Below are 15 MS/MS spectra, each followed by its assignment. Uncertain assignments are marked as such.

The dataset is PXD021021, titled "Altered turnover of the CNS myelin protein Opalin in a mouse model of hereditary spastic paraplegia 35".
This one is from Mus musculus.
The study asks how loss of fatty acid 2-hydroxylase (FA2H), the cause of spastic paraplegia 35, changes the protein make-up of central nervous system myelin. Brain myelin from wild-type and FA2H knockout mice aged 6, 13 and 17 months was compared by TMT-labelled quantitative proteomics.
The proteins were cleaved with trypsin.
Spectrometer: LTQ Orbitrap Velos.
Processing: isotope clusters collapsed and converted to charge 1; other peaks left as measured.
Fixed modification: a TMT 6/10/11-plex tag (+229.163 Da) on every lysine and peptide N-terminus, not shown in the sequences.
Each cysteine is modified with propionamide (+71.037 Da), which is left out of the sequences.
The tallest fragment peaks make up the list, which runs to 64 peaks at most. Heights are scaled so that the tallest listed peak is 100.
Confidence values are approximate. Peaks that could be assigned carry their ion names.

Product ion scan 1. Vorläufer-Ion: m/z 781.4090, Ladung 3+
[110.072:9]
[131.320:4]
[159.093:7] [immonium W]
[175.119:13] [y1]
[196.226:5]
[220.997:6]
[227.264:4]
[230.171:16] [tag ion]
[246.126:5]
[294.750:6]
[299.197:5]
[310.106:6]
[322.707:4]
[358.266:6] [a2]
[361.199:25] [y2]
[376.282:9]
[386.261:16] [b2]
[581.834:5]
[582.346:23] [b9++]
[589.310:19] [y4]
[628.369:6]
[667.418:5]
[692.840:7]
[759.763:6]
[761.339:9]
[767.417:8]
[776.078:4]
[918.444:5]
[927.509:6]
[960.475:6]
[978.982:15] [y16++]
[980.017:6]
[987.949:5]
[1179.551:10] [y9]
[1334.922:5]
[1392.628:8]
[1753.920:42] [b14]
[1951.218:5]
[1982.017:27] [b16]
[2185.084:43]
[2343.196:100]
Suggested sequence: GVPLAQRPDSCTLDVEWR (90%)
Share of listed intensity explained: 42%; From protein: Plexin-B1 (Plxnb1, Q8CJH3); Protein positions: 1775-1792; Precursor neutral mass: 2341.205 Da

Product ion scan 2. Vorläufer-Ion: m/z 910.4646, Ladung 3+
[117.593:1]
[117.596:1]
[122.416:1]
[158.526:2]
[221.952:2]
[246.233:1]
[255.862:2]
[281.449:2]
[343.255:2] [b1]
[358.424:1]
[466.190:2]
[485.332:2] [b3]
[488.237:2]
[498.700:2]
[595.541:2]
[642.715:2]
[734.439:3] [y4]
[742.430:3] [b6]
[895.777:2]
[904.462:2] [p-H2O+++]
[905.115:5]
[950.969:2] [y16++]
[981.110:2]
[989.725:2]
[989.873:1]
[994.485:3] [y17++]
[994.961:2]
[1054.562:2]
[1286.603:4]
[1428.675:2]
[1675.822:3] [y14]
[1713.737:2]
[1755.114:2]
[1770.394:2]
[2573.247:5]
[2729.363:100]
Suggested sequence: LAAGAESPQPASGNSPSEDDRSK (90%)
Share of listed intensity explained: 12%; From protein: Protein kinase C epsilon type (Prkce, P16054); Protein positions: 323-345; Precursor neutral mass: 2728.372 Da

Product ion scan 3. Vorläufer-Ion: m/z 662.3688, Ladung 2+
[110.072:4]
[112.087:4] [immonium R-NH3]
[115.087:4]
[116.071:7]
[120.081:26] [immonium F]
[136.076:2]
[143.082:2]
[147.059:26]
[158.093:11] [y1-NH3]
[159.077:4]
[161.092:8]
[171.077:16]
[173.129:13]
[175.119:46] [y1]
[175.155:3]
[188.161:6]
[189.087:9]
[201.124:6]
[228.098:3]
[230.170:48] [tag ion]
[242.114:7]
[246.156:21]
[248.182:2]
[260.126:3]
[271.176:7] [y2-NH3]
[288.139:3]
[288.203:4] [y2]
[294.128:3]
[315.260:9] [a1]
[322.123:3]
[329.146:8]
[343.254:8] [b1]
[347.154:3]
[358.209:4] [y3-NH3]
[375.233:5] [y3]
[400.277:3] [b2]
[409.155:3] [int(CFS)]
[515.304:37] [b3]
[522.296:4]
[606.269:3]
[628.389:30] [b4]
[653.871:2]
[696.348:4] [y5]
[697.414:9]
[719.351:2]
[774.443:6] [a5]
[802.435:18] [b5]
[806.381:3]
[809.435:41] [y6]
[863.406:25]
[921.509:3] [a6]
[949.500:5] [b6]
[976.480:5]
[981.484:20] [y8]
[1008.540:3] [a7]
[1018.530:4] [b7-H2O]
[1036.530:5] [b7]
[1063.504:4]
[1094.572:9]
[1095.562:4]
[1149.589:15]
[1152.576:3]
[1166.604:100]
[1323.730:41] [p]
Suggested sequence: LGDICFSLR (99%)
Share of listed intensity explained: 53%; Precursor neutral mass: 1322.723 Da

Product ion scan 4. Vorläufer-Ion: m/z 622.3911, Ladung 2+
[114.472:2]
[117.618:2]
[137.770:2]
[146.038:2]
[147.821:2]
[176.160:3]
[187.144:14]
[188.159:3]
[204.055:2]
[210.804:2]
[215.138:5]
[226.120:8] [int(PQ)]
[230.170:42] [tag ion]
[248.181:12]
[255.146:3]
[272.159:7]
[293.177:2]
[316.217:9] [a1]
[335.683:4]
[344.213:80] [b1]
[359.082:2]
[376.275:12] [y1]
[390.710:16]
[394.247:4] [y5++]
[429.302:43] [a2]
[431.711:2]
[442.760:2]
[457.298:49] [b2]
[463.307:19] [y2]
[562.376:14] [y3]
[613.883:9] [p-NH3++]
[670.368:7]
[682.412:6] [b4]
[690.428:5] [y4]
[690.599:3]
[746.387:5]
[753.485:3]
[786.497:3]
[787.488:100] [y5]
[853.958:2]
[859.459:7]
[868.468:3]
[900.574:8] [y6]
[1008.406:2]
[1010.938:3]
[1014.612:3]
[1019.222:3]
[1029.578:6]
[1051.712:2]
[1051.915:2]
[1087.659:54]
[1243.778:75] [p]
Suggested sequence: NIPQVSK (99%)
Share of listed intensity explained: 71%; From protein: ArfGAP with dual PH domains 1 (Adap1, E9PY16); Protein positions: 50-56; Precursor neutral mass: 1242.768 Da

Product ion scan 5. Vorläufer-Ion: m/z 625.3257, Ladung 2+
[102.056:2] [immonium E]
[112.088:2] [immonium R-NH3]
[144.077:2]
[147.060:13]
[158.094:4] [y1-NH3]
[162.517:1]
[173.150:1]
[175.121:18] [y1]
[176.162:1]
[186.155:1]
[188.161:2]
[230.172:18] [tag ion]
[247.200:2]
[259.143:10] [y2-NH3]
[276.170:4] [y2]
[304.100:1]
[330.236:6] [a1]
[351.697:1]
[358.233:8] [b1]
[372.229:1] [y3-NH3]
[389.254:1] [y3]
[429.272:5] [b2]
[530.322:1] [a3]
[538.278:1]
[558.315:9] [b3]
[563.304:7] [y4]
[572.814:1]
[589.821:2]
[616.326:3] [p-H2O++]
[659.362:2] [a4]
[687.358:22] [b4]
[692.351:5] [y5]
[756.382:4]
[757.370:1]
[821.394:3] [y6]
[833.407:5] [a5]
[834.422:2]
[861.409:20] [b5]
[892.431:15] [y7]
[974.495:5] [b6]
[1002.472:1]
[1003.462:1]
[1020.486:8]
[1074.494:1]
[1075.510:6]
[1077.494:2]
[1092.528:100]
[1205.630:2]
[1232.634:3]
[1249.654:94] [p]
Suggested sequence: QAEECITR (99%)
Share of listed intensity explained: 63%; From protein: Glutathione S-transferase LANCL1 (Lancl1, O89112); Protein positions: 129-136; Precursor neutral mass: 1248.637 Da

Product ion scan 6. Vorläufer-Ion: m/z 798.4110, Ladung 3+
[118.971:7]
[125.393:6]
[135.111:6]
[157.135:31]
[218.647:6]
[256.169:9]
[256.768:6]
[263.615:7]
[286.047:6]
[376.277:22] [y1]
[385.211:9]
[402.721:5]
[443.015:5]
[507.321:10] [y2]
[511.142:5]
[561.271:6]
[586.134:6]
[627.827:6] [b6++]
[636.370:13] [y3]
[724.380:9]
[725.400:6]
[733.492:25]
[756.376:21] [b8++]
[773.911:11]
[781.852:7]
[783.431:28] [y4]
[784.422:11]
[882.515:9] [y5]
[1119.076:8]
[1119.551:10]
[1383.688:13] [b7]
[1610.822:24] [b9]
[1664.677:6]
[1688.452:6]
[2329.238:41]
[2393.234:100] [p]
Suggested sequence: KMEM(ox)EMEQVFEMK (45%); KM(ox)EMEMEQVFEMK (35%); KMEMEM(ox)EQVFEMK (20%)
Too few site-determining ions to place the modification firmly.
From protein: Septin-7 (Septin7, O55131); Protein positions: 351-363; Precursor neutral mass: 2392.211 Da

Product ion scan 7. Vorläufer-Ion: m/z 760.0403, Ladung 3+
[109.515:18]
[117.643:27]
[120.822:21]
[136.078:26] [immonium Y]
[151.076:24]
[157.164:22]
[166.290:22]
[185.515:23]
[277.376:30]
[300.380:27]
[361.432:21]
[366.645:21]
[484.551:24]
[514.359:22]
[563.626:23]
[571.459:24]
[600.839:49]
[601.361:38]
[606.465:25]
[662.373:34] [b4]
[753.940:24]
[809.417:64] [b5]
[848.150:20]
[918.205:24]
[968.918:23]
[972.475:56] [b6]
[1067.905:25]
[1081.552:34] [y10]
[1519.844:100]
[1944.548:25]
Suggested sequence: TPSFM(ox)YPQGTSSSQM(ox)VLR (60%)
Precursor neutral mass: 2277.099 Da

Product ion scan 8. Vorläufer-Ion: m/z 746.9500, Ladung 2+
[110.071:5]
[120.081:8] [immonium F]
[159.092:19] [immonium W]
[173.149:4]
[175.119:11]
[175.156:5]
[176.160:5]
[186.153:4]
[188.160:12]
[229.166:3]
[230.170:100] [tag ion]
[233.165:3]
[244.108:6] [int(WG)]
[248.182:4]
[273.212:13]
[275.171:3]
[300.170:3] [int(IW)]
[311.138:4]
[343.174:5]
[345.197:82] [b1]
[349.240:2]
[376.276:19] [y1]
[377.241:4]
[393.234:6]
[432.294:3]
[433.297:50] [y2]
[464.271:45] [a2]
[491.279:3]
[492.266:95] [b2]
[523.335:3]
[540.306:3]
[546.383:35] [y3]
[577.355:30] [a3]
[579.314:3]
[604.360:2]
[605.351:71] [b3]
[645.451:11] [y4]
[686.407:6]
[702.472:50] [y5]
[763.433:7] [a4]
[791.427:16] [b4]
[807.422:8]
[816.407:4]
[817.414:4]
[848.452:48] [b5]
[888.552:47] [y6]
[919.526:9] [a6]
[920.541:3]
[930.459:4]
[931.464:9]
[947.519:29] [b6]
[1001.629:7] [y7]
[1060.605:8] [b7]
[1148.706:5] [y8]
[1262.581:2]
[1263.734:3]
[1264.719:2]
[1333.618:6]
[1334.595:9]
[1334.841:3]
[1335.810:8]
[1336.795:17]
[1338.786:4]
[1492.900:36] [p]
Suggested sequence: DFIWGVIGK (99%)
Share of listed intensity explained: 80%; From protein: Protein kinase C epsilon type (Prkce, P16054); Protein positions: 188-196; Precursor neutral mass: 1491.885 Da

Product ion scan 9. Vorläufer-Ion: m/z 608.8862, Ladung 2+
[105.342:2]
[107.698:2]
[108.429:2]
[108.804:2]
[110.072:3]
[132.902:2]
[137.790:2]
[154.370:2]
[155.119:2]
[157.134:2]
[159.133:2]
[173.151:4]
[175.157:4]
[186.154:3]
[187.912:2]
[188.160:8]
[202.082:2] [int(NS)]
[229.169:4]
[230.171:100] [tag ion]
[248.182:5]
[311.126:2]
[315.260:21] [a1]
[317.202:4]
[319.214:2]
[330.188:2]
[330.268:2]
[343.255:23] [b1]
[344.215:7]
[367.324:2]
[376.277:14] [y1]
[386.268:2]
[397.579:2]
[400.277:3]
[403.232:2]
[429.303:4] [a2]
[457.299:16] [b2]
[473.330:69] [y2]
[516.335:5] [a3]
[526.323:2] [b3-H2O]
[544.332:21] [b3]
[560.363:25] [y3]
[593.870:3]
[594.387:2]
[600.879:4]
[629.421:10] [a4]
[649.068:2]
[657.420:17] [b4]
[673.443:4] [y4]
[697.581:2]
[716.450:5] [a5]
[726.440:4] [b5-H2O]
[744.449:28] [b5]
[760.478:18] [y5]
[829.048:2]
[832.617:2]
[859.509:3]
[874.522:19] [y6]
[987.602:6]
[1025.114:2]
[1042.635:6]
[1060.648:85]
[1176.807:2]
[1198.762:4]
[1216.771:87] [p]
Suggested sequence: INSLSPK (99%)
Share of listed intensity explained: 71%; From protein: Leucine-rich glioma-inactivated protein 1 (Lgi1, Q9JIA1); Protein positions: 211-217; Precursor neutral mass: 1215.758 Da

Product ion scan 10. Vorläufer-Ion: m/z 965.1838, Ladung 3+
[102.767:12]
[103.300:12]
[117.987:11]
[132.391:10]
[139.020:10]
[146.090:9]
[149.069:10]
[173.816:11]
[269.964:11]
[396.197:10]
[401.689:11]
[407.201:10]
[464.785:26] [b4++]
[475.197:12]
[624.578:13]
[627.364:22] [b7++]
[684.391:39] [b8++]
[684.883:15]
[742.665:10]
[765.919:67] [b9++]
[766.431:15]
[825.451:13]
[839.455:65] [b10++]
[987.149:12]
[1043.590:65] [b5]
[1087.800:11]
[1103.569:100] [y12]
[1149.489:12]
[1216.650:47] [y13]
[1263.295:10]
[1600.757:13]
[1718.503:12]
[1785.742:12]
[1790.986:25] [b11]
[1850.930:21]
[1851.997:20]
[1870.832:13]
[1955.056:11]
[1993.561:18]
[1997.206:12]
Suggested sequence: EKPDDPLNYFIGGCAGGLTLGAR (90%)
Share of listed intensity explained: 54%; From protein: NADH dehydrogenase [ubiquinone] 1 alpha subcomplex subunit 11 (Ndufa11, Q9D8B4); Protein positions: 82-104; Precursor neutral mass: 2892.530 Da

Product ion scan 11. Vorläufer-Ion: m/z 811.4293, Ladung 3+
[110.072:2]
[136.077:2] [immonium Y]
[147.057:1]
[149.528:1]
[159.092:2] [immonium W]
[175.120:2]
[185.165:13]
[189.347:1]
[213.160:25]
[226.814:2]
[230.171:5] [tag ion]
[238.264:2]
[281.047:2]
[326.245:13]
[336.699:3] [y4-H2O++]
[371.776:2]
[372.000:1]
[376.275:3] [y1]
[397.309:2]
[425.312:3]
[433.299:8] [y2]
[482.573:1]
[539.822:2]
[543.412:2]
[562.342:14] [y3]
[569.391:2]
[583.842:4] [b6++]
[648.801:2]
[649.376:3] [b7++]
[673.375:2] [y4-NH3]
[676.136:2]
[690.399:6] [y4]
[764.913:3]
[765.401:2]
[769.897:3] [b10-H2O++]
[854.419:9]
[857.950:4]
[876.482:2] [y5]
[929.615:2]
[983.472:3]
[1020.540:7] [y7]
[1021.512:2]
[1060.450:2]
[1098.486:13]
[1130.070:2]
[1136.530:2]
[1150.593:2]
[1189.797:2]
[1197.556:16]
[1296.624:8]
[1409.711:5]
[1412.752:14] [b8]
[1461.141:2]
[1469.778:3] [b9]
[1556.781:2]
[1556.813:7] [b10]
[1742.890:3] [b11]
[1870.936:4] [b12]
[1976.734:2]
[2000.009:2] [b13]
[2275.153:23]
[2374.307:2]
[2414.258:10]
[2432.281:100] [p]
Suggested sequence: LKEYSSMDGSWQEGK (99%)
Share of listed intensity explained: 50%; From protein: Sphingosine-1-phosphate lyase 1 (Sgpl1, Q8R0X7); Protein positions: 130-144; Precursor neutral mass: 2431.266 Da

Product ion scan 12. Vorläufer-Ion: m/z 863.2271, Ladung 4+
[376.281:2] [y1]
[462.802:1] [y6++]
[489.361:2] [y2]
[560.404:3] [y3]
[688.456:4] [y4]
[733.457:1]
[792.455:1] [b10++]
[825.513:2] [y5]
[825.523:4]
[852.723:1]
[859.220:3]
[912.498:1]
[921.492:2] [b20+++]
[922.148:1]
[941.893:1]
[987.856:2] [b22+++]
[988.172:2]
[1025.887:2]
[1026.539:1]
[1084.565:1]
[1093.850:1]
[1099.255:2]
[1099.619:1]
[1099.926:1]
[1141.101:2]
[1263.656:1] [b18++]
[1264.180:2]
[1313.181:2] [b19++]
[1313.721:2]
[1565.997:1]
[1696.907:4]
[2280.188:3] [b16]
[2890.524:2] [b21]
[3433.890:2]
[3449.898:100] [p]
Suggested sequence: GPEDEKILNENPEENLFVVHQAIK (90%)
Share of listed intensity explained: 77%; From protein: Ermin (Ermn, Q5EBJ4); Protein positions: 72-95; Precursor neutral mass: 3448.879 Da

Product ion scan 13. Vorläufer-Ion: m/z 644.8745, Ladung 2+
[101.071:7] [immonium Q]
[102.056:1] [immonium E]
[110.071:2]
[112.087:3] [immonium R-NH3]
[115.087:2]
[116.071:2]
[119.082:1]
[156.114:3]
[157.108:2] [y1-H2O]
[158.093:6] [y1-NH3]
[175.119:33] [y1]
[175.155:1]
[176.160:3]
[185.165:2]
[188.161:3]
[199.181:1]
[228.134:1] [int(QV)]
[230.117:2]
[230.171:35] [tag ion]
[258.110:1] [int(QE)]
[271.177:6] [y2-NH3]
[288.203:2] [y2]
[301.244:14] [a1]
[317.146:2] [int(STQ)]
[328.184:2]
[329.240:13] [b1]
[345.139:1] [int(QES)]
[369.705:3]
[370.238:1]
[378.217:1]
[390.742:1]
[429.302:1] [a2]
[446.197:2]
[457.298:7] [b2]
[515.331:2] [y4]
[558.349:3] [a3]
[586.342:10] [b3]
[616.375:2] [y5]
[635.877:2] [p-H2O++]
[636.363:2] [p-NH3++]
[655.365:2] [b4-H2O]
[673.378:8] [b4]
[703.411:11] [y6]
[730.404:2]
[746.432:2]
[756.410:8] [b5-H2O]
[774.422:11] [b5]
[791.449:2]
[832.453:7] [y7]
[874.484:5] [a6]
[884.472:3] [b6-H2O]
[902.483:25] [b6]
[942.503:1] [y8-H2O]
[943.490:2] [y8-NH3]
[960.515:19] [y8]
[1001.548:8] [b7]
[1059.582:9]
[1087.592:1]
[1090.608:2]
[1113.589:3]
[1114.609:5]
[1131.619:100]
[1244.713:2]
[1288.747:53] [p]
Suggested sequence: VQESTQVLR (99%)
Share of listed intensity explained: 66%; Precursor neutral mass: 1287.734 Da

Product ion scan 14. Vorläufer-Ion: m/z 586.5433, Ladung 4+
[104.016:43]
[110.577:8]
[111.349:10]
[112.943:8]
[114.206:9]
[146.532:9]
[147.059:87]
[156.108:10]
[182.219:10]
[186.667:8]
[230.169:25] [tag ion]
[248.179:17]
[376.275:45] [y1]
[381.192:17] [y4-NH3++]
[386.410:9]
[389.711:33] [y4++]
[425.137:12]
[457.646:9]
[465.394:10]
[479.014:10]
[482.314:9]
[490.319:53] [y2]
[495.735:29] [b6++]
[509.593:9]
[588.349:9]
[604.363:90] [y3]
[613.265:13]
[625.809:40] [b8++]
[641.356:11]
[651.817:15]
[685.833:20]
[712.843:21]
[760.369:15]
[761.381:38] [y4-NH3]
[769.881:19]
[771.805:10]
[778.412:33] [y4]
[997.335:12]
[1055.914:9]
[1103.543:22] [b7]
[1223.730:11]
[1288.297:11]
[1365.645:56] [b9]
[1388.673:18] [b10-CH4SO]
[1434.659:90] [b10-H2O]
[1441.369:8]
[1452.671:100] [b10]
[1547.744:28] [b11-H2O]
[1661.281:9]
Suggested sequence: M(ox)HESLM(ox)LFDSICNNK (98%)
Share of listed intensity explained: 60%; From protein: Guanine nucleotide-binding protein G(o) subunit alpha (Gnao1, P18872); Protein positions: 244-258; Precursor neutral mass: 2342.144 Da

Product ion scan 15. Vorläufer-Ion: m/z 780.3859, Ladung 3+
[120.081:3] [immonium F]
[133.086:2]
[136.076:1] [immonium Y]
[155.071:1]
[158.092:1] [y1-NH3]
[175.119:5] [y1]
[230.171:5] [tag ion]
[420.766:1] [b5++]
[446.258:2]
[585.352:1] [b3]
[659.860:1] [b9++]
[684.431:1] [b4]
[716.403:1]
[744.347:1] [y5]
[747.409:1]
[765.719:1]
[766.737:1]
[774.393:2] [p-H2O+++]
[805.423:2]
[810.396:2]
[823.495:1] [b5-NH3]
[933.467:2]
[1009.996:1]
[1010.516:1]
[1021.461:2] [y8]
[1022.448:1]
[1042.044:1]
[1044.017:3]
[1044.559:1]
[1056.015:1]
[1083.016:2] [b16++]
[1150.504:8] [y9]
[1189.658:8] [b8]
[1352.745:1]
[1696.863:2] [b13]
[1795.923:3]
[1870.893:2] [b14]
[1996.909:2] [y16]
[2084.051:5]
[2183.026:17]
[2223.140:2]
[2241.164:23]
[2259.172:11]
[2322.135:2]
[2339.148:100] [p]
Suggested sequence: IQNVRFSDEGGYTCFFR (99%)
Share of listed intensity explained: 63%; From protein: Myelin-oligodendrocyte glycoprotein (Mog, Q61885); Protein positions: 113-129; Precursor neutral mass: 2338.136 Da